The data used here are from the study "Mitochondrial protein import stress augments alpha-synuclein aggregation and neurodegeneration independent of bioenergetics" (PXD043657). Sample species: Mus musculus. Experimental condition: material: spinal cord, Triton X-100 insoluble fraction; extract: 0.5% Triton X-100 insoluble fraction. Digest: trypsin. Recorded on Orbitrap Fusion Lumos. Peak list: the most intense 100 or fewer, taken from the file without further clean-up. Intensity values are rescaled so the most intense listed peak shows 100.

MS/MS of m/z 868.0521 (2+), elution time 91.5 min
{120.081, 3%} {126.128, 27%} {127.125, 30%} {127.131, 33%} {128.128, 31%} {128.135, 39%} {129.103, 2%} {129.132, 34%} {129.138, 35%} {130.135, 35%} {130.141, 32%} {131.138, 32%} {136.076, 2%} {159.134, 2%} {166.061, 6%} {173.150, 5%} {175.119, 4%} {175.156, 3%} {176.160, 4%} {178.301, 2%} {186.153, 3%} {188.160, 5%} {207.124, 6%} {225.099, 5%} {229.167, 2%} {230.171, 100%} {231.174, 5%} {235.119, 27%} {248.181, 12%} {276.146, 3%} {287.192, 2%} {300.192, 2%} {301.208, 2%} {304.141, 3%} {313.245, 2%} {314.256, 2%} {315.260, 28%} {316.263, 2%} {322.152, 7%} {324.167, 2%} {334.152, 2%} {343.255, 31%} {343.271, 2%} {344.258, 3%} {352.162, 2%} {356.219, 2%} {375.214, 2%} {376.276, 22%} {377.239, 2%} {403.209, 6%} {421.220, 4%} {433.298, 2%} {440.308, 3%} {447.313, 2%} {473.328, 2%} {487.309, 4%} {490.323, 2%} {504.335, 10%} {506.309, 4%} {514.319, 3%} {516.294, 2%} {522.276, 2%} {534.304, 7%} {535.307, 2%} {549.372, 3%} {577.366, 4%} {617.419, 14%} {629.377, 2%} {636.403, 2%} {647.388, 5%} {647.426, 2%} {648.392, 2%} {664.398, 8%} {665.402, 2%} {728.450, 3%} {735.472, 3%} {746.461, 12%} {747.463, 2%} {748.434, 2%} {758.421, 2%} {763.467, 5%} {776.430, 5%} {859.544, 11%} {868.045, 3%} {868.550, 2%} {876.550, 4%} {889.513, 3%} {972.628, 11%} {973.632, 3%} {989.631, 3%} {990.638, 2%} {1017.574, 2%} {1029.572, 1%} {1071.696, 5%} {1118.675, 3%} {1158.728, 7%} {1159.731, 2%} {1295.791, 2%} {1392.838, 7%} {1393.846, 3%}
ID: (+229.16)-LPHSVLLEIQK(+229.16) 0.99
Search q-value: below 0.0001
Protein match: Phosphoserine aminotransferase (Psat1, Q99K85)
Residues: 17-27
Species: Mus musculus
Residues the ladder does not order: none
Fragment ions: reporter (126.128), reporter (127.125), reporter (127.131), reporter (128.128), reporter (128.135), reporter (129.132), reporter (129.138), reporter (130.135), reporter (130.141), reporter (131.138), whole tag (230.171), whole tag isotope (231.174), int SVL (300.192), int PHS-H2O (304.141), a1 (315.260), a1 isotope (316.263), int PHS (322.152), int HSV (324.167), b1 (343.255), b1 isotope (344.258), int LLE (356.219), y1 (376.276), int PHSV (421.220), b2 (440.308), y2-NH3 (487.309), y2 (504.335), int PHSVL (534.304), int PHSVL isotope (535.307), a3 (549.372), b3 (577.366), y3 (617.419), a4 (636.403), int PHSVLL (647.388), int PHSVLL isotope (648.392), b4 (664.398), b4 isotope (665.402), y4-H2O (728.450), a5 (735.472), y4 (746.461), y4 isotope (747.463), b5 (763.467), y5 (859.544), precursor++ (868.045), precursor++ isotope (868.550), b6 (876.550), y6 (972.628), y6 isotope (973.632), b7 (989.631), b7 isotope (990.638), y7 (1071.696), b8 (1118.675), y8 (1158.728), y8 isotope (1159.731), y9 (1295.791), y10 (1392.838), y10 isotope (1393.846)